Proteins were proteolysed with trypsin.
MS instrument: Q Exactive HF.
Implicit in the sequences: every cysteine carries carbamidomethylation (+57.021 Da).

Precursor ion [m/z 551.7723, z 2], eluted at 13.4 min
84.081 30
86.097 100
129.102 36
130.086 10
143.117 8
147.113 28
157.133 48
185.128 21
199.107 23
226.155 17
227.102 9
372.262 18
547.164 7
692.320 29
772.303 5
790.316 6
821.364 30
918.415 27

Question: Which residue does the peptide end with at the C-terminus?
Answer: K, lysine.

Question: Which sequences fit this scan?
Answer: LAPECCPKK
Confidence in the match: confident, 99%
Competing matches: none

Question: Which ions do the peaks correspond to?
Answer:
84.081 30 K-NH3 immonium
86.097 100 L/I immonium
129.102 36 y1-H2O
130.086 10 y1-NH3
143.117 8 ?
147.113 28 y1
157.133 48 a2
185.128 21 b2
199.107 23 internal-PE-CO
226.155 17 internal-PK
227.102 9 internal-PE
372.262 18 y3
547.164 7 internal-PECC
692.320 29 y5
772.303 5 ?
790.316 6 ?
821.364 30 y6
918.415 27 y7

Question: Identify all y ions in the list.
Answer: y1, y3, y5, y6 and y7.

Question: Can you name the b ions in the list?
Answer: b2.

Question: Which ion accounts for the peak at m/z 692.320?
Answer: Identity of m/z 692.320: y5 - the last 5 residues (CCPKK), charge 1+.